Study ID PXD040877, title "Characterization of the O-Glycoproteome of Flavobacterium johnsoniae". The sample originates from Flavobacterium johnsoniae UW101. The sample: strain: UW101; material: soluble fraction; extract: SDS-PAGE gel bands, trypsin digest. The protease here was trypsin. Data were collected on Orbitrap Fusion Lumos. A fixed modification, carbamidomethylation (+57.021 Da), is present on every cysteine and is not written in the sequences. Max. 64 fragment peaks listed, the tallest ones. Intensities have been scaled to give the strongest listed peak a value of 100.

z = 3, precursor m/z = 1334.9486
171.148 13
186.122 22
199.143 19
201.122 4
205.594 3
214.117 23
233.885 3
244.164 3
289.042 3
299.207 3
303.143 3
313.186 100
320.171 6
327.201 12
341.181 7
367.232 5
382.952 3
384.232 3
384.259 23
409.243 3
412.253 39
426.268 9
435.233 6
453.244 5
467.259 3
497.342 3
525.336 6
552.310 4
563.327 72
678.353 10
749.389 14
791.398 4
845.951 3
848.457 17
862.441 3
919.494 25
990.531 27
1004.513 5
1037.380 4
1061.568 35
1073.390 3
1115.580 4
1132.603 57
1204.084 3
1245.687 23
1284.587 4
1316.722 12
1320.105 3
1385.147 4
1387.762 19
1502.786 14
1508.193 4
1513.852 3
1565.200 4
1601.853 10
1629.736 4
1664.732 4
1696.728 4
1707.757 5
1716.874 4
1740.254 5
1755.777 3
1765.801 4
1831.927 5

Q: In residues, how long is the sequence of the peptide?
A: Number of residues: 36.

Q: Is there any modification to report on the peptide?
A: Yes. Present: oxidation on M10.

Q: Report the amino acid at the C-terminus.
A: K (lysine).

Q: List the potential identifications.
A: VVNVISAQDM[+15.9949]YEACHEYFNDVDAAIAAAAVADYRPK (confidence 99%)

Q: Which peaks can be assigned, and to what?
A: 171.148 a2, 186.122 VN-CO internal, 199.143 b2, 201.122 IS internal, 214.117 VN internal, 244.164 y2, 313.186 b3, 320.171 YR internal, 327.201 NVI internal, 384.259 a4, 412.253 b4, 426.268 VNVI internal, 497.342 a5, 525.336 b5, 563.327 y4, 678.353 y5, 749.389 y6, 848.457 y7, 919.494 y8, 990.531 y9, 1061.568 y10, 1115.580 y11-NH3, 1132.603 y11, 1204.084 y22^2, 1245.687 y12, 1316.722 y13, 1387.762 y14, 1502.786 y15, 1601.853 y16, 1716.874 y17

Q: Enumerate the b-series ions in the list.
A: b2, b3, b4 and b5.